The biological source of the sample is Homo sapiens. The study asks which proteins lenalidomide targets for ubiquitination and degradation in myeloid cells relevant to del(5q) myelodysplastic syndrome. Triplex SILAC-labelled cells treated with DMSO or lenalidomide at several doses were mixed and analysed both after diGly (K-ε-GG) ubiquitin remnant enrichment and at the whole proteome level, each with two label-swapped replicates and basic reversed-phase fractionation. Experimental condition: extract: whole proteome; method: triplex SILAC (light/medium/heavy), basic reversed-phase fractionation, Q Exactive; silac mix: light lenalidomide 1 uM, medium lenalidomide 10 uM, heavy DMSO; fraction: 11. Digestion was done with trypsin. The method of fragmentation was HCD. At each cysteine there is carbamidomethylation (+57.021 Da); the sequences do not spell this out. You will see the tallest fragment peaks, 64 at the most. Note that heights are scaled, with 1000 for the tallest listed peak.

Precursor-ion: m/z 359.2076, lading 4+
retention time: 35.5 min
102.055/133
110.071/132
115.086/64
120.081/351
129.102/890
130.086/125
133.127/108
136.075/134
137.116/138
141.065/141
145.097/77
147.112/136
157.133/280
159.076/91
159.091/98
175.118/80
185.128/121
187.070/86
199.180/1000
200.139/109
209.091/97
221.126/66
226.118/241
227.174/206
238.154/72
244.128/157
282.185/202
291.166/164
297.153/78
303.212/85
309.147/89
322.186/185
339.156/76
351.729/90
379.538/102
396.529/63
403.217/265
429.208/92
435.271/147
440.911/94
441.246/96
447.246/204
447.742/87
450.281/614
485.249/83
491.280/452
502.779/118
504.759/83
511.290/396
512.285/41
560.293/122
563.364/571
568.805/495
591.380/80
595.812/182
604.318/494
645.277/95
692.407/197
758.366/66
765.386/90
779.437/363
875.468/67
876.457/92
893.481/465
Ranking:
1. LLADKNSELFRK, 99%
Elemental formula: C64H108N18O19
Identified fragments: 199.180 [a2]; 129.102 [y1-H2O]; 450.281 [y3]; 563.364 [y4]; 568.805 [y9++]; 604.318 [y10++]; 893.481 [y7]; 511.290 [y8++]; 779.437 [y6]; 120.081 [immonium F]; 157.133 [internal LA-CO]; 403.217 [y10+++]; 227.174 [b2]; 447.246 [y7++]; 282.185 [y4++]; 692.407 [y5]; 595.812 [y10-NH3++]; 244.128 [internal DK]; 147.112 [y1]; 102.055 [immonium E]; 130.086 [y1-NH3]; 560.293 [y9-NH3++]; 185.128 [internal LA]; 502.779 [y8-NH3++]; 379.538 [y9+++]; 441.246 [y11+++ isotope]; 440.911 [y11+++]; 429.208 [internal ADKN]; 876.457 [y7-NH3]; 159.076 [internal AD-CO]; 187.070 [internal AD]; 303.212 [y2]; 875.468 [y7-H2O]